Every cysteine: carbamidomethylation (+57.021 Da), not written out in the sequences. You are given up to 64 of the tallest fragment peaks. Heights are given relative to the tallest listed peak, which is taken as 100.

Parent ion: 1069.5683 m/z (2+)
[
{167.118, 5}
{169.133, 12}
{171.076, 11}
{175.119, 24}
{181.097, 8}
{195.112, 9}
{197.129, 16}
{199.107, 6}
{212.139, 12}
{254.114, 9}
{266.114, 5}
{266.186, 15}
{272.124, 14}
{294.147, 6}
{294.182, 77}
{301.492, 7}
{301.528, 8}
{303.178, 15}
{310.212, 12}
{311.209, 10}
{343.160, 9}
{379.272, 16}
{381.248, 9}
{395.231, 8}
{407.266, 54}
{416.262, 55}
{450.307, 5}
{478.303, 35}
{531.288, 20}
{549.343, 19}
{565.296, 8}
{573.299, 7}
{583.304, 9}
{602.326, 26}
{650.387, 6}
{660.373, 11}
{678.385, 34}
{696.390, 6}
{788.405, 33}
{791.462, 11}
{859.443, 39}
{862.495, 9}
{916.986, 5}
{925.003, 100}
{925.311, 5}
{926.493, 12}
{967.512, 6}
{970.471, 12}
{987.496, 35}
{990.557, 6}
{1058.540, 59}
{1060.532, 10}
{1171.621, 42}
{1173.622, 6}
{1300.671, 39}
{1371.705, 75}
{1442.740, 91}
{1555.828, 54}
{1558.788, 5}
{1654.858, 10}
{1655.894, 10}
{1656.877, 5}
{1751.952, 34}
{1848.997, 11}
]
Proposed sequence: STTPPVLAAELAQAWADIQR
Estimated confidence: confident, 99%
PTMs: none
Precursor error: +2.5 ppm
Bond coverage: 16 of 19
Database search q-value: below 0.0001
Organism: Streptomyces peucetius
Peaks accounted for: int(PP-CO) = 167.118; int(PV-CO) = 169.133; b2-H2O = 171.076; y1 = 175.119; int(TP-H2O) = 181.097; int(PP) = 195.112; int(PV) = 197.129; int(TP) = 199.107; b3-H2O = 272.124; int(PPV) = 294.182; y2 = 303.178; int(PVL) = 310.212; int(PVLA) = 381.248; int(TPPV) = 395.231; int(PPVL) = 407.266; y3 = 416.262; int(PPVLA) = 478.303; y4 = 531.288; int(PPVLAA) = 549.343; b6-H2O = 565.296; b6 = 583.304; y5 = 602.326; b7-H2O = 678.385; b7 = 696.390; y6 = 788.405; y7 = 859.443; y17++ = 925.003; b10 = 967.512; y8-NH3 = 970.471; y8 = 987.496; y9 = 1058.540; y10 = 1171.621; y11 = 1300.671; y12 = 1371.705; y13 = 1442.740; y14 = 1555.828; y16 = 1751.952; y17 = 1848.997

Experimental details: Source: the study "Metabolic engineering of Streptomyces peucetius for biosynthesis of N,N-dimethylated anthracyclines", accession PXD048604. Sample species: Streptomyces peucetius subsp. caesius. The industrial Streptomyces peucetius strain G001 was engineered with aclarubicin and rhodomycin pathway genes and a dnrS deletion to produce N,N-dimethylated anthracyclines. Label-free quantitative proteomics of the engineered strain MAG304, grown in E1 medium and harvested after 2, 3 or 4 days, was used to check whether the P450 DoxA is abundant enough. Digested with trypsin. Peptides were fragmented with HCD and the spectra were recorded on Q Exactive HF.